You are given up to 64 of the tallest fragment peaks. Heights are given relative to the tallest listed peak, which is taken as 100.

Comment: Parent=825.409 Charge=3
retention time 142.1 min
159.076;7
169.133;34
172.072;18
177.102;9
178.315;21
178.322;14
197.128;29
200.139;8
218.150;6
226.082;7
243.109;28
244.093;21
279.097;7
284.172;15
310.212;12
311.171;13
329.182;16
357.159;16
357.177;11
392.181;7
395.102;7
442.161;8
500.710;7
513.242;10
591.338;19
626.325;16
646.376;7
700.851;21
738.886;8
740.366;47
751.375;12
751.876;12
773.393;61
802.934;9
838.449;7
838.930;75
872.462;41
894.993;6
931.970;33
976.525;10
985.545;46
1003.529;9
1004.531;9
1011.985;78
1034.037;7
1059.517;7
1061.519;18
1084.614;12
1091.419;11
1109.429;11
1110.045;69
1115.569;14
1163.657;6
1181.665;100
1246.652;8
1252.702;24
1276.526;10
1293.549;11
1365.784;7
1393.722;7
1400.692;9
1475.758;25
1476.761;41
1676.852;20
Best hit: ADGLYNNNC(cam)SLAPVLVFLNDHK (prob. 0.99)
Modified residues: carbamidomethylation on C9
Cleavages seen: 12 of 21
Residues whose order the peaks leave open: A1-G3, Y5-S10, N19-D20, H21-K22
Identified fragments:
159.076;7 a2
169.133;34 n/a
172.072;18 n/a
177.102;9 n/a
178.315;21 n/a
178.322;14 n/a
197.128;29 n/a
200.139;8 n/a
218.150;6 n/a
226.082;7 b3-18
243.109;28 n/a
244.093;21 b3
279.097;7 n/a
284.172;15 y2
310.212;12 int PVL
311.171;13 n/a
329.182;16 a4
357.159;16 n/a
357.177;11 b4
392.181;7 n/a
395.102;7 n/a
442.161;8 n/a
500.710;7 n/a
513.242;10 y4
591.338;19 y10^2
626.325;16 y5
646.376;7 n/a
700.851;21 n/a
738.886;8 n/a
740.366;47 n/a
751.375;12 n/a
751.876;12 n/a
773.393;61 y6
802.934;9 n/a
838.449;7 n/a
838.930;75 n/a
872.462;41 y7
894.993;6 n/a
931.970;33 n/a
976.525;10 n/a
985.545;46 y8
1003.529;9 n/a
1004.531;9 n/a
1011.985;78 n/a
1034.037;7 n/a
1059.517;7 y18^2
1061.519;18 n/a
1084.614;12 y9
1091.419;11 b10-18
1109.429;11 b10
1110.045;69 n/a
1115.569;14 n/a
1163.657;6 y10-18
1181.665;100 y10
1246.652;8 n/a
1252.702;24 y11
1276.526;10 b12-17
1293.549;11 b12
1365.784;7 y12
1393.722;7 n/a
1400.692;9 n/a
1475.758;25 n/a
1476.761;41 n/a
1676.852;20 n/a
Further peaks fit a co-eluting peptide: NGAYDYIAKPFDIDELDITVAK/3 at m/z 824.42, with 172.072 = b2, 218.150 = y2, 243.109 = b3, 646.376 = y6, 1003.529 = y9, 1475.758 = y13

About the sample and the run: The study asks whether a non-polymerizing form of uromodulin that keeps the external hydrophobic patch (THP+EHP) exists in urine and serum. Uromodulin was immunoprecipitated from human urine (after removing polymerizing THP) or from serum and digested with trypsin or chymotrypsin to map its C terminus by LC-MS/MS with different fragmentation modes. Sample details: organism: Homo sapiens; method: Orbitrap Fusion Lumos, trypsin digest, EThcD. Digestion enzyme: trypsin. Precursor fragmentation: HCD.